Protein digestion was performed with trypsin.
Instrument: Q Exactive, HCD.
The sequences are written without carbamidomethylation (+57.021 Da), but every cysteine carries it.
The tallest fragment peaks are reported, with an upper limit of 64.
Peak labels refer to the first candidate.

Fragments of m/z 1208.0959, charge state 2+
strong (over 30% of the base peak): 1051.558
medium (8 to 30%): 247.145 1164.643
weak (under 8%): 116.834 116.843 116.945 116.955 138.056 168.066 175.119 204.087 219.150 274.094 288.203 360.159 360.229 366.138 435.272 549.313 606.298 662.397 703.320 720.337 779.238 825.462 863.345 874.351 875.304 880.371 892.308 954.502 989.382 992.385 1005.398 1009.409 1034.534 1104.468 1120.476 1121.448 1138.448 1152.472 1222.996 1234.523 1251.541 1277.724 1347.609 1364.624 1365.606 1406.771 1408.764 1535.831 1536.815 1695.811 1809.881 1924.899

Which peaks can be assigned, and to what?
  175.119 y1
  288.203 y2
  435.272 y3
  549.313 y4
  662.397 y5
  825.462 y6
  954.502 y7
  1051.558 y8
  1164.643 y9
  1277.724 y10
  1406.771 y11
  1535.831 y12
  1809.881 y14
  1924.899 y15
  247.145 b2
  360.229 b3
  606.298 b5
  720.337 b6
  880.371 b7
  1009.409 b8
  1138.448 b9
  1251.541 b10
  1364.624 b11
  1034.534 y8-NH3
  703.320 b6-NH3
  863.345 b7-NH3
  992.385 b8-NH3
  1234.523 b10-NH3
  1347.609 b11-NH3
  219.150 a2
  360.159 int. IMD

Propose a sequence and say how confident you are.
VFIMDNCEELIPEYLNFIR 99%

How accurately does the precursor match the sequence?
The mass error is +5.1 ppm, as the calculated m/z is 1208.0898.

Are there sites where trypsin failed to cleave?
None were missed.

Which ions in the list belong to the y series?
y1, y2, y3, y4, y5, y6, y7, y8, y9, y10, y11, y12, y14 and y15.